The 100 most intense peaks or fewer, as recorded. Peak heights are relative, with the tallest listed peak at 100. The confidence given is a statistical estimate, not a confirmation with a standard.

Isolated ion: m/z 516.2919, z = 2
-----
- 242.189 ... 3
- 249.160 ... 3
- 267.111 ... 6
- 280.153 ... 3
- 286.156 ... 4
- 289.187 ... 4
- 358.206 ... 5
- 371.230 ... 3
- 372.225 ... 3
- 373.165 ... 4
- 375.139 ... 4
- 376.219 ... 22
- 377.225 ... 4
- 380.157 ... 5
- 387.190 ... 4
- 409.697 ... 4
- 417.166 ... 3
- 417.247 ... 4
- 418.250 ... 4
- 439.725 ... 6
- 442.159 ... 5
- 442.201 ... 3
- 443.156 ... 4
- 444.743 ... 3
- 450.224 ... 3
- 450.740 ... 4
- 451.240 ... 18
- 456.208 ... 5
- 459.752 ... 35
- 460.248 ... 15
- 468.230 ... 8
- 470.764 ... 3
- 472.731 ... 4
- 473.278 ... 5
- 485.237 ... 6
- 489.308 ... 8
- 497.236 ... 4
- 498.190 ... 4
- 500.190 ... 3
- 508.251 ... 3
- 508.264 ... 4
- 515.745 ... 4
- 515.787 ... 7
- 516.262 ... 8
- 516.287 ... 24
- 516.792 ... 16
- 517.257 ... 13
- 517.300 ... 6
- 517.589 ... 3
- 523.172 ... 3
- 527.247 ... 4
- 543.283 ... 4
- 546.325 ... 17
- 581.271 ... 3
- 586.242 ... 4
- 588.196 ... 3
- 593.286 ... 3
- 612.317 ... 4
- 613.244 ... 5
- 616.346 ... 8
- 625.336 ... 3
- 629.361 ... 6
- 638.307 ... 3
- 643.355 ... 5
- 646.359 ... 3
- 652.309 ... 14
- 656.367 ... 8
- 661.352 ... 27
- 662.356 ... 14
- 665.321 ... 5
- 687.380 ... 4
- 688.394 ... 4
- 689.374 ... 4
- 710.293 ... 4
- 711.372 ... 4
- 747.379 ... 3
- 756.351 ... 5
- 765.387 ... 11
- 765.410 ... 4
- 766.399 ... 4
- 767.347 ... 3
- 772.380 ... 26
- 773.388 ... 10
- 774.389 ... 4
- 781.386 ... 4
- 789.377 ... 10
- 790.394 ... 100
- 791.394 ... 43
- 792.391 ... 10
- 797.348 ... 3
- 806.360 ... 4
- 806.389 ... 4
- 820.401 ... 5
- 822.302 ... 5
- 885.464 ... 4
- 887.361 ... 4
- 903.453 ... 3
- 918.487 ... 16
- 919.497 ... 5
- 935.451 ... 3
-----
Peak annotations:
m/z 289.19: y3 +AAK
m/z 376.22: y4 +S
m/z 489.31: y5 +I
m/z 546.33: y6 +G
m/z 661.35: y7 +D
m/z 790.39: y8 +E
m/z 918.49: y9 +K
m/z 459.75: y9^2+
m/z 242.19: b2 +LK
m/z 371.23: b3 +E
m/z 543.28: b5 +DG
m/z 656.37: b6 +I
m/z 885.46: b9 +SAA
m/z 358.21: y4-H2O
m/z 772.38: y8-H2O
m/z 387.19: y8-NH3^2+
m/z 450.74: y9-H2O^2+
m/z 451.24: y9-NH3^2+
m/z 516.29: parent^2+
m/z 377.23: y4 13C
m/z 516.79: parent^2+ 13C
m/z 662.36: y7 13C
m/z 773.39: y8-H2O 13C
m/z 774.39: y8-H2O 13C2
m/z 791.39: y8 13C
m/z 792.39: y8 13C2
m/z 919.50: y9 13C
Proposed peptide: LKEDGISAAK
ID confidence: 0.99
Mods: none | Calculated monoisotopic mass: 1030.5659 Da | Precursor mass error: +3.3 ppm | Bond coverage: 8 of 9 | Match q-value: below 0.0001 | From protein: Guanine nucleotide-binding protein G(o) subunit alpha (GNAO1, P09471) | Protein positions: 23-32 | Neutral mass: 1030.569 Da | Peptide ends: one end was not made by the enzyme | Stretches of unproven order: none

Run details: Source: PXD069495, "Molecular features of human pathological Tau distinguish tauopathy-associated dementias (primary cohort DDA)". The analysed material came from Homo sapiens. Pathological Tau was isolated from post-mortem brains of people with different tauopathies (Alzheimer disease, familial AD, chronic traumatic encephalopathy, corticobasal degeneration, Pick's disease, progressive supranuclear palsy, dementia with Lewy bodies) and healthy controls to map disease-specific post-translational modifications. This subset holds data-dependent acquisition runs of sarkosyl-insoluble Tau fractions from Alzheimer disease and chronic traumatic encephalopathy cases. Conditions of this sample: material: cerebral cortex; clinical group: Alzheimer disease; extract: sarkosyl-insoluble fraction. Enzyme: trypsin. What were the spectra measured on? timsTOF Pro.